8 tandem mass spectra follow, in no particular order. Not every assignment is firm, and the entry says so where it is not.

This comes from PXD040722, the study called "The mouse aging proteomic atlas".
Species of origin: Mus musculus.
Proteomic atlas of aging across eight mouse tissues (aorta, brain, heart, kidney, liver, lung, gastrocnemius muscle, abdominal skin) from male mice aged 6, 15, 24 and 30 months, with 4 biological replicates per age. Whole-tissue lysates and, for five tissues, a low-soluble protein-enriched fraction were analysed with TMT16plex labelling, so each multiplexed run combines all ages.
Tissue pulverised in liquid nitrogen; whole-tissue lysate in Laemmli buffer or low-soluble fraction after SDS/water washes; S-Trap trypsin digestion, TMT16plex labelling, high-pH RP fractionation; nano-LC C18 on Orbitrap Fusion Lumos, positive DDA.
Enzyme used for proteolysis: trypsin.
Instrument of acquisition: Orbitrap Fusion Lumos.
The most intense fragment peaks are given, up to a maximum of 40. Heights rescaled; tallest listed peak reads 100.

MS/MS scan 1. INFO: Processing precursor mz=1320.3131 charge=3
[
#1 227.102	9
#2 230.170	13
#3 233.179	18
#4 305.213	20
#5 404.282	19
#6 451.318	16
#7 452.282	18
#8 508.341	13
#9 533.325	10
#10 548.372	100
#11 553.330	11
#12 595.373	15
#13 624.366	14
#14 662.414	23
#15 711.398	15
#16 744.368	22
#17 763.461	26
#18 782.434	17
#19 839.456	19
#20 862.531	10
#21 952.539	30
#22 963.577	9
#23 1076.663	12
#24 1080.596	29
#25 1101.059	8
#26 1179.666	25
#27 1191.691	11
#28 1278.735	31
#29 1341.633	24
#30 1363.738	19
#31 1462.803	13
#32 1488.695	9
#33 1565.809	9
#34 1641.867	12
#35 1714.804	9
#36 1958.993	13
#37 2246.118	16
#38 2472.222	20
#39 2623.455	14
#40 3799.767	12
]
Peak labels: y1 at 451.318, y2 at 508.341, y3 at 595.373, y4 at 744.368, y9 at 1341.633, y10 at 1488.695, y12 at 1714.804, b1 at 404.282, b2 at 533.325, b11 at 1641.867, b14 at 1958.993, intact tag at 305.213
Leading candidate: [+304.2071]-VEQQEEILRPDTTDQGTPEFPEEELC[+45.9877]SGK[+304.2071] [90%]

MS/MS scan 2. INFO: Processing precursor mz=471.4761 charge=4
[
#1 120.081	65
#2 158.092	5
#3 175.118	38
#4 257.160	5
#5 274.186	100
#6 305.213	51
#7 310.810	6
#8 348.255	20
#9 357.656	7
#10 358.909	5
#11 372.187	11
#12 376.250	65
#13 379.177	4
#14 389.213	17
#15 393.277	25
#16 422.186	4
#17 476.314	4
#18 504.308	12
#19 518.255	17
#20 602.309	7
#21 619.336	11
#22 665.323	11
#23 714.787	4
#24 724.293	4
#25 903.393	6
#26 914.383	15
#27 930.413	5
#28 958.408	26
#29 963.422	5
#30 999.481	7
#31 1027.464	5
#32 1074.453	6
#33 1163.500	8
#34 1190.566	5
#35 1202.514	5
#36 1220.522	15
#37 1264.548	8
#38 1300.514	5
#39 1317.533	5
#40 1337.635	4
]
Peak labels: y1 at 175.118, y2 at 274.186, y3 at 389.213, y4 at 518.255, y5 at 665.323, y9 at 1163.500, y10 at 1264.548, b1 at 376.250, b2 at 504.308, b3 at 619.336, b6 at 958.408, y1-NH3 at 158.092, y2-NH3 at 257.160, y3-NH3 at 372.187, y8-H2O at 1074.453, b3-NH3 at 602.309, a1 at 348.255, a2 at 476.314, a6 at 930.413, immonium F at 120.081, intact tag at 305.213
Leading candidate: [+304.2071]-AQDTAELFFEDVR plus a calcium ion in place of two protons (+37.947 Da), site not determined [90%]

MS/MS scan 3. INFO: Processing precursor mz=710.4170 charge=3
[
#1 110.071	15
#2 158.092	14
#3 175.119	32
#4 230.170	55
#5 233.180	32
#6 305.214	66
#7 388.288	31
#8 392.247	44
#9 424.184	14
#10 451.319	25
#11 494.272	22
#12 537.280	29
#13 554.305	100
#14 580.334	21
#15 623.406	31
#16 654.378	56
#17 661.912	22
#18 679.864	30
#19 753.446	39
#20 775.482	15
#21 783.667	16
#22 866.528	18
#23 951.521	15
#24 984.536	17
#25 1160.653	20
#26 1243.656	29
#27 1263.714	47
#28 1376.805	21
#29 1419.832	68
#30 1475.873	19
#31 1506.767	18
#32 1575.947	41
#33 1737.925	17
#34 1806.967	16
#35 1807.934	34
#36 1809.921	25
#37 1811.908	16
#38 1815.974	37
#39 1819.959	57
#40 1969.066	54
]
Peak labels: y1 at 175.119, y5 at 554.305, y8 at 1263.714, y9 at 1376.805, y10 at 1475.873, b1 at 392.247, b3 at 654.378, b4 at 753.446, b5 at 866.528, b8 at 1575.947, y1-NH3 at 158.092, y5-NH3 at 537.280, y7-NH3++ at 580.334, intact tag at 305.214
Leading candidate: [+304.2071]-SYVVLSW[+3.9949]K[+304.2071]PPGQR [90%]
Precursor error: +0.1 ppm
Cleavages seen: 6 of 12
Order not shown by the fragments: Y2-V3, S6-K8, P9-Q12

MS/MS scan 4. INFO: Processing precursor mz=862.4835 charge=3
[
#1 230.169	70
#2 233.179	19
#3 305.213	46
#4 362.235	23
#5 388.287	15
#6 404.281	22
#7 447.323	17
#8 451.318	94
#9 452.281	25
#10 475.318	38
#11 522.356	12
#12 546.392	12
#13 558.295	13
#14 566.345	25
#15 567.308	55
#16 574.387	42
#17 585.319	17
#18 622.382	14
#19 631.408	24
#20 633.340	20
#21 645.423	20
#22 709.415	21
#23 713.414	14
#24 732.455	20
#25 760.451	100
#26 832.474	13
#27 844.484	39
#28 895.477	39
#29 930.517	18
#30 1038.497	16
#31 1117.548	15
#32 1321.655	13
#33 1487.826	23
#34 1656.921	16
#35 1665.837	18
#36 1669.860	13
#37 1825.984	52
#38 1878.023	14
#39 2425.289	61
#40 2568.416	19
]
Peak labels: y1 at 451.318, y3 at 622.382, y4 at 709.415, y6 at 895.477, y13 at 1825.984, b1 at 362.235, b2 at 475.318, b3 at 574.387, b4 at 631.408, b5 at 760.451, b7 at 930.517, a2 at 447.323, a3 at 546.392, a5 at 732.455, intact tag at 305.213
Leading candidate: [+304.2071]-GLVGEP[+15.9949]GP[+15.9949]AGSK[+304.2071]GESGNK[+304.2071] [70%]

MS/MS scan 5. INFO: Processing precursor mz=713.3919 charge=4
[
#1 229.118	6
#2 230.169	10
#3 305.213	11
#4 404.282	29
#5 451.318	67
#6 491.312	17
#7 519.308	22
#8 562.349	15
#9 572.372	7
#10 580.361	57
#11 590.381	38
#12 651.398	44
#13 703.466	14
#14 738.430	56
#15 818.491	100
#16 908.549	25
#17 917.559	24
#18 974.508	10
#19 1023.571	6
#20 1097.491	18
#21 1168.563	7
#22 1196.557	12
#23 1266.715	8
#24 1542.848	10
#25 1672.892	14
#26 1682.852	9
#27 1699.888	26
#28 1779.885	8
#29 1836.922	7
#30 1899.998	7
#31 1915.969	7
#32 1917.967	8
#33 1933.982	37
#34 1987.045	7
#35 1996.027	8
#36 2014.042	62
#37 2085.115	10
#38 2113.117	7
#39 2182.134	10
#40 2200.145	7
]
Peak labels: y1 at 451.318, y2 at 580.361, y3 at 651.398, y4 at 738.430, y13 at 1682.852, y15 at 1836.922, y16 at 1933.982, b1 at 404.282, b2 at 491.312, b3 at 590.381, b4 at 703.466, b5 at 818.491, b6 at 917.559, b14 at 1699.888, b16 at 1899.998, b17 at 2014.042, b18 at 2113.117, b19 at 2200.145, y2-H2O at 562.349, y16-H2O at 1915.969, b3-H2O at 572.372, b17-H2O at 1996.027, b19-H2O at 2182.134, a18 at 2085.115, LD internal at 229.118, intact tag at 305.213
Leading candidate: [+304.2071]-VSVLDVPGPPGPIEISNVSAEK[+304.2071] + a calcium ion in place of two protons (+37.947 Da) (site open) [90%]

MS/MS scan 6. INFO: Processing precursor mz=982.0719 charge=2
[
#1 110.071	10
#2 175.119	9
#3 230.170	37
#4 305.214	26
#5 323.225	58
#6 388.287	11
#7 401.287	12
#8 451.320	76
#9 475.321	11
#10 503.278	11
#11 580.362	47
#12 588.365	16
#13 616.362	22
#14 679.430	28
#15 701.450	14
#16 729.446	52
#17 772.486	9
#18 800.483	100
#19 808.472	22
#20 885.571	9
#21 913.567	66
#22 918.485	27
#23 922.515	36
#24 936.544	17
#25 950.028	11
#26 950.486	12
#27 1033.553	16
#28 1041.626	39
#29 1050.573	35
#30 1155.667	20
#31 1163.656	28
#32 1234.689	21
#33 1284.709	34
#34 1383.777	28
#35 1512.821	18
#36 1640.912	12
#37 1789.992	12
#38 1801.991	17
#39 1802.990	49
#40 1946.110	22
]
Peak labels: y1 at 451.320, y2 at 580.362, y3 at 679.430, y4 at 808.472, y5 at 922.515, y6 at 1050.573, y7 at 1163.656, y8 at 1234.689, b2 at 503.278, b3 at 616.362, b4 at 729.446, b5 at 800.483, b6 at 913.567, b7 at 1041.626, b8 at 1155.667, b9 at 1284.709, b10 at 1383.777, b11 at 1512.821, y6-NH3 at 1033.553, a3 at 588.365, a4 at 701.450, a5 at 772.486, a6 at 885.571, intact tag at 305.214
Leading candidate: [+304.2071]-Q[-17.0265]SILAIQNEVEK[+304.2071] [75%]

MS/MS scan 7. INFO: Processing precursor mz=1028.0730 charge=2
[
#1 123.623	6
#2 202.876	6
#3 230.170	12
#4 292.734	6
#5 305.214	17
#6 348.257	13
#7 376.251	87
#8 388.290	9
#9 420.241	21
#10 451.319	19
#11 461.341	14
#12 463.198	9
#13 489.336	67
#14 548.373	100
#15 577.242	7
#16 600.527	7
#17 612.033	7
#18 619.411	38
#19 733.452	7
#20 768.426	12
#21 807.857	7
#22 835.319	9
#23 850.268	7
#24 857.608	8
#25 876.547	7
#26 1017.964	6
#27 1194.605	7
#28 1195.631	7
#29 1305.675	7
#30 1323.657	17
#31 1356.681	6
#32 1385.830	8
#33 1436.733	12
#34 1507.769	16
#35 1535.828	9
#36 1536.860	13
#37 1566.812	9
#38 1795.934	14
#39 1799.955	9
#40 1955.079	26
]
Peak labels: y1 at 451.319, y2 at 548.373, y3 at 619.411, y10 at 1566.812, b1 at 376.251, b2 at 489.336, b4 at 733.452, b7 at 1194.605, b8 at 1323.657, b9 at 1436.733, b10 at 1507.769, y8-NH3 at 1305.675, a1 at 348.257, a2 at 461.341, PFW[+31.9898] internal at 463.198, PFW[+31.9898]N internal at 577.242, intact tag at 305.214
Leading candidate: [+304.2071]-ALPFW[+31.9898]NEEIAPK[+304.2071] [85%]
Precursor error: -0.9 ppm
Cleavages seen: 8 of 11
Order not shown by the fragments: P3-F4, W5-E7

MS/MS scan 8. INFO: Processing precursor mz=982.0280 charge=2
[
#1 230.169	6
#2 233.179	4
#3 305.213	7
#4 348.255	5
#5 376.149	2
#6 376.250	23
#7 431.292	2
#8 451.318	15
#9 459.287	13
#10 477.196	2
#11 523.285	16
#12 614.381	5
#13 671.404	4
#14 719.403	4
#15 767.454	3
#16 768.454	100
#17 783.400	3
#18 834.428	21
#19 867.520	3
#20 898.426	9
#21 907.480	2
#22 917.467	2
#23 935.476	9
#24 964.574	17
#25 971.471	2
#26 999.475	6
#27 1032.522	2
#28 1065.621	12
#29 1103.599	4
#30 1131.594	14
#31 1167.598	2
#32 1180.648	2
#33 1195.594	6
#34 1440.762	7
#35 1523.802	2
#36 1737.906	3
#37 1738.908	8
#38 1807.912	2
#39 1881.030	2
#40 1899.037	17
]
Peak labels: y1 at 451.318, y2 at 614.381, y3 at 671.404, y4 at 768.454, y5 at 867.520, y6 at 964.574, y7 at 1065.621, y8 at 1180.648, y10 at 1440.762, b1 at 376.250, b2 at 523.285, b4 at 783.400, b5 at 898.426, b6 at 999.475, b8 at 1195.594, y11-CH4SO at 1523.802, b2-CH4SO at 459.287, b4-CH4SO at 719.403, b5-CH4SO at 834.428, b6-CH4SO at 935.476, b7-CH4SO at 1032.522, b8-CH4SO at 1131.594, a1 at 348.255, a8 at 1167.598, PYD internal at 376.149, PYDT internal at 477.196, intact tag at 305.213
Leading candidate: [+304.2071]-AM[+15.9949]PYDTPVPGYK[+304.2071] [99%]
Precursor error: -0.2 ppm
Cleavages seen: 10 of 11
Order not shown by the fragments: P3-Y4